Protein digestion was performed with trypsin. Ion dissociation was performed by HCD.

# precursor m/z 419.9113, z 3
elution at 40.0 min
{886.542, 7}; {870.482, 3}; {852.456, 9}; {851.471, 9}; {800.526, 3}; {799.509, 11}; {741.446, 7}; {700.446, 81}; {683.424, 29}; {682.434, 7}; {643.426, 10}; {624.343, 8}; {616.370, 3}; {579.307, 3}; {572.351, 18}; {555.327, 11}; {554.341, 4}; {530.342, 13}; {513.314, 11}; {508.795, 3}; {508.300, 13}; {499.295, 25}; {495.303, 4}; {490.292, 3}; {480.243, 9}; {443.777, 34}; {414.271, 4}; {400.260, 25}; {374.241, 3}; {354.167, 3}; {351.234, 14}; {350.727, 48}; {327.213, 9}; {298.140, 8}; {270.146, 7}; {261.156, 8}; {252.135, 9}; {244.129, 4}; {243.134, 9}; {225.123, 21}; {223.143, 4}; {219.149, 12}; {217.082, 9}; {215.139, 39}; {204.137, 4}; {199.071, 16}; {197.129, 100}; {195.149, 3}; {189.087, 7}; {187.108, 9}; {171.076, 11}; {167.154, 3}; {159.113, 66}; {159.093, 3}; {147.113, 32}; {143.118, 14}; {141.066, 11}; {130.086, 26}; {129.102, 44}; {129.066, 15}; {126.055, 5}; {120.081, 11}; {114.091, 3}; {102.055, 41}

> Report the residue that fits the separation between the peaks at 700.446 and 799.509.
The interval measures 99.063 and matches valine (V), residue mass 99.068.

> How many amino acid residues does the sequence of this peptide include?
A total of 11 residues.

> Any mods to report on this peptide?
The answer is no.

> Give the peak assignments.
147.113,y1
261.156,y2
374.241,y3
530.342,y4
643.426,y5
700.446,y6
350.727,y6++
799.509,y7
400.260,y7++
886.542,y8
443.777,y8++
508.300,y9++
243.134,b2
129.102,y1-H2O
130.086,y1-NH3
244.129,y2-NH3
513.314,y4-NH3
683.424,y6-NH3
225.123,b2-H2O
354.167,b3-H2O
102.055,a1
215.139,a2
159.113,internal SV-CO
187.108,internal SV
189.087,internal ES-CO
199.071,internal ES-H2O
217.082,internal ES
327.213,internal GIR

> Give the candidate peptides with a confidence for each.
ELESVGIRLNK
Confidence: secure